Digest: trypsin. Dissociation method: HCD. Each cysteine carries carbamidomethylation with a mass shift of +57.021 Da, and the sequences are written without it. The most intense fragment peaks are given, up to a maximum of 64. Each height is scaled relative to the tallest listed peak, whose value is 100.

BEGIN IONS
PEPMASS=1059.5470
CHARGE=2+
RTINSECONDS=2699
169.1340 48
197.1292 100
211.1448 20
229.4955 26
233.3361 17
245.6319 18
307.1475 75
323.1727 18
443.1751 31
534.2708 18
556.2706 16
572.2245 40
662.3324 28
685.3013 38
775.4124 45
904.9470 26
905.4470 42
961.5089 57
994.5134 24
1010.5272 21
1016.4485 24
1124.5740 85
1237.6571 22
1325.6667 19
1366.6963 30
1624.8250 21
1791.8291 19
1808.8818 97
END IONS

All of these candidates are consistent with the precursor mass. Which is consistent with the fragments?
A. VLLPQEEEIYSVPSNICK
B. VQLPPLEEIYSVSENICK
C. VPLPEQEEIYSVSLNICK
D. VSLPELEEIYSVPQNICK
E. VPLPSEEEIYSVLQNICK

Candidate E. The b and y ion matches total 2 for A, 2 for B, 6 for C, 4 for D and 12 for E.

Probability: 99%
Identified fragments: a2 at 169.1340 | b2 at 197.1292 | internal PL at 211.1448 | y2 at 307.1475 | internal PSEE at 443.1751 | y4 at 534.2708 | internal PSEEE at 572.2245 | y5 at 662.3324 | internal PSEEEI at 685.3013 | y6 at 775.4124 | y15^2 at 904.9470 | y15^2 M+1 at 905.4470 | y8 at 961.5089 | b9 at 994.5134 | y9 at 1124.5740 | y10 at 1237.6571 | b12-18 at 1325.6667 | y11 at 1366.6963 | y15-17 at 1791.8291 | y15 at 1808.8818